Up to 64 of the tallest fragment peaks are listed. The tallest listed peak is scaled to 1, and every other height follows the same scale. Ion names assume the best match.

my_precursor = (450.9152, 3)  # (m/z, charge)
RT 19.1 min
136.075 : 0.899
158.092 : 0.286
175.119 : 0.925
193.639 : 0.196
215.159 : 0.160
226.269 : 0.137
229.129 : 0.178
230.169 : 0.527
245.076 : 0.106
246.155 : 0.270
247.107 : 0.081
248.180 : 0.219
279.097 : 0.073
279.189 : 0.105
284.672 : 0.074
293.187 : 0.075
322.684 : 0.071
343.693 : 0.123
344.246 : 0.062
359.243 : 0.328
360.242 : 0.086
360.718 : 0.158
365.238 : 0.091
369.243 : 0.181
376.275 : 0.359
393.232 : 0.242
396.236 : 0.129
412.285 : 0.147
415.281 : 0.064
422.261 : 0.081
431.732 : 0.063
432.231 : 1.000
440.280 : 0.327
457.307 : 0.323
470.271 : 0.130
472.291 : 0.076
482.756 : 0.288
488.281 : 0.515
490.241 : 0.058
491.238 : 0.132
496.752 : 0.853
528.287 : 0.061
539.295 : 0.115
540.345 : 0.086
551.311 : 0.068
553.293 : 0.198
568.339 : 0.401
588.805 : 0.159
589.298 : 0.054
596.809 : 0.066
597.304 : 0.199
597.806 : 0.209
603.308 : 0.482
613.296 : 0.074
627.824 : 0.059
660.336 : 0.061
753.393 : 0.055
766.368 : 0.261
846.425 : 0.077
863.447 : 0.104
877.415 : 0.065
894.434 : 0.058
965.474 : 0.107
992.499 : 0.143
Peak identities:
  175.12 y1+ +R
  246.16 y2+ +A
  359.24 y3+ +L
  488.28 y4+ +E
  603.31 y5+ +D
  766.37 y6+ +Y
  894.43 y7+ +Q
  965.47 y8+ +A
  193.64 b1++ +[TMT6plex]-R
  457.31 b2+ +A
  293.19 b3++ +Q
  863.45 b5+ +YD
  432.23 b5++
  992.50 b6+ +E
  496.75 b6++
  553.29 b7++ +L
  158.09 y1-NH3+
  229.13 y2-NH3+
  470.27 y4-H2O+
  440.28 b2-NH3+
  568.34 b3-NH3+
  284.67 b3-NH3++
  846.43 b5-NH3+
  245.08 int. DE
  279.10 int. YD
  136.08 immonium Y
  230.17 whole tag
Best candidate: [TMT6plex]-RAQYDELAR (very high)
Molecular formula: C55[13C]4H96N17[15N]O18; Intensity explained: 67%; Bond coverage: 8 of 8; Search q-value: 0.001; Source protein: Keratin, type I cytoskeletal 18 (KRT18, P05783); Peptide ends: one end was not made by the enzyme; Order not fixed by the main ion series: none

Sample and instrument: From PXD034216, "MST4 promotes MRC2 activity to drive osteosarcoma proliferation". The analysed material came from Homo sapiens. Conditions of this sample: strain: SaOS-2; material: osteosarcoma cells; tmt mix: MST4 overexpression and empty vector control, three replicates each. Proteolysis: trypsin. Instrument = Orbitrap Fusion; fragmentation = HCD.